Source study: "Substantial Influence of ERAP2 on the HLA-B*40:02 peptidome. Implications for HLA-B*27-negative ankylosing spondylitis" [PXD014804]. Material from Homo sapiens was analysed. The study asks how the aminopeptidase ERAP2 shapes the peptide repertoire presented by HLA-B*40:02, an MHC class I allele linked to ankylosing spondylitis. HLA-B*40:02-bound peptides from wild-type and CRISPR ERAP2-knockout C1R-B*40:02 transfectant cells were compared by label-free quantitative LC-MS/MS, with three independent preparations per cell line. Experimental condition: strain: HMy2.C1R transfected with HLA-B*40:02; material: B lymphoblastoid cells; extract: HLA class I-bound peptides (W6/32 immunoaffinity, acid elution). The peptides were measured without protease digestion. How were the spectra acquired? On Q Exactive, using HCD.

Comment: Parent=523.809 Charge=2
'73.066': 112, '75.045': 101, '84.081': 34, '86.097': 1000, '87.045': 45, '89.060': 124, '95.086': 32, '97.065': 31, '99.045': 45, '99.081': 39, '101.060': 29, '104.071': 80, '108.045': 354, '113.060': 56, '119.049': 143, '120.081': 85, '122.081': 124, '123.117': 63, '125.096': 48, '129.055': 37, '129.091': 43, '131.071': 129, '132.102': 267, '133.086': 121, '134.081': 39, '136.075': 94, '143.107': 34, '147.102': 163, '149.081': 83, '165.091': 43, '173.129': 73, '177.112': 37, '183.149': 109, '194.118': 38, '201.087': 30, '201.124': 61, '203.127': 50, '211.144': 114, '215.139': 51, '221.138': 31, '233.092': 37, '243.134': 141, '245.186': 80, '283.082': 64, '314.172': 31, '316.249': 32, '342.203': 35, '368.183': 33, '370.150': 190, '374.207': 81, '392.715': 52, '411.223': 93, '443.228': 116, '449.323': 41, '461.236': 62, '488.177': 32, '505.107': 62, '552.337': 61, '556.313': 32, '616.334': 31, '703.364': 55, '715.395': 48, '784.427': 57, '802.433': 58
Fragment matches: 86.097 is imm. L/I; 132.102 is y1; 136.075 is imm. Y; 215.139 is a2; 243.134 is b2; 245.186 is y2; 342.203 is b3; 374.207 is int. PLY; 461.236 is int. PLYS; 552.337 is b5; 715.395 is b6; 784.427 is b7-H2O; 802.433 is b7
Candidate peptides:
  IEVPLYSLL, probability 99%
PTMs: none | Molecular formula: C51H83N9O14 | Monoisotopic mass: 1045.6059 Da | Matched intensity: 36% | Organism: Homo sapiens | Neutral mass: 1045.603 Da | Order taken from the database: I1-E2, P4-L5